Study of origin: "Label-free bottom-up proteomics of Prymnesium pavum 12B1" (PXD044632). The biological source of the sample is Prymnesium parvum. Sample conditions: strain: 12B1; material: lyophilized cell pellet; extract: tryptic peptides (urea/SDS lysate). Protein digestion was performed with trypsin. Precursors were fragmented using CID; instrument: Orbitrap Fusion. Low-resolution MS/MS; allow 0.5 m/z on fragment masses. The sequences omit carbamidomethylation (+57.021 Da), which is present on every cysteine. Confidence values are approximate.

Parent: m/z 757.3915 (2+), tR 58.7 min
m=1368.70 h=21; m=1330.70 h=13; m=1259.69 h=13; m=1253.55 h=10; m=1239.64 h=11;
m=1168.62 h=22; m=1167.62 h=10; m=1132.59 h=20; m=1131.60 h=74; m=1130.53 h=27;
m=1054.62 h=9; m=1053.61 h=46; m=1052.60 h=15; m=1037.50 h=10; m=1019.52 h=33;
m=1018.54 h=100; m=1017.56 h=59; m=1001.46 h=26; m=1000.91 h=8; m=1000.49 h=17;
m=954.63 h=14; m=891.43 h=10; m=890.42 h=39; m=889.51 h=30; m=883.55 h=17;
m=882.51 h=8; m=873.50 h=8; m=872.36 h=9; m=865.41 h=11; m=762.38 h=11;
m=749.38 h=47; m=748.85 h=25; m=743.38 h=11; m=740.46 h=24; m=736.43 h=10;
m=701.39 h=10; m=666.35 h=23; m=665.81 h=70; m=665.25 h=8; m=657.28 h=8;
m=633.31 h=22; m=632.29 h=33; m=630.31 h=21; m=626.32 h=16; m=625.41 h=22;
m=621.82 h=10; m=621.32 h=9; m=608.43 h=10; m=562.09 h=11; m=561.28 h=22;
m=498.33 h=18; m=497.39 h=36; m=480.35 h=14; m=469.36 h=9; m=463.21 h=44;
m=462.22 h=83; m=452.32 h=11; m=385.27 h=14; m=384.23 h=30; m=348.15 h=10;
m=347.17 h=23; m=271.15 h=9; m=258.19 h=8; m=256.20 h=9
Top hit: LAAQIQQEAVDAEK
Assignment confidence: 99%
Modifications: none
Formula: C64H108N18O24
Calculated mass: 1512.7784 Da
Mass error: -6.6 ppm
Intensity explained: 44%
Bond coverage: 9 of 13
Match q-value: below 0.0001
Protein: Uncharacterized protein (AB1Y20_007492, A0AB34IVK8)
Taxon: Prymnesium parvum
Neutral mass: 1512.768 Da
Order not shown by the fragments: L1-A2, Q7-E8, A12-K14
Peak identities: [(256.20, "b3+"), (258.19, "y2-H2O+"), (347.17, "y3+"), (384.23, "b4+"), (462.22, "y4+"), (469.36, "a5+"), (480.35, "b5-NH3+"), (497.39, "b5+"), (561.28, "y5+"), (562.09, "y5+ isotope"), (608.43, "b6-NH3+"), (625.41, "b6+"), (632.29, "y6+"), (665.81, "y12++"), (736.43, "b7-NH3+"), (743.38, "y7-H2O+"), (749.38, "precursor-NH3++"), (865.41, "b8-NH3+"), (872.36, "y8-NH3+"), (882.51, "b8+"), (889.51, "y8+"), (1000.49, "y9-NH3+"), (1017.56, "y9+"), (1052.60, "b10+"), (1130.53, "y10+"), (1167.62, "b11+")]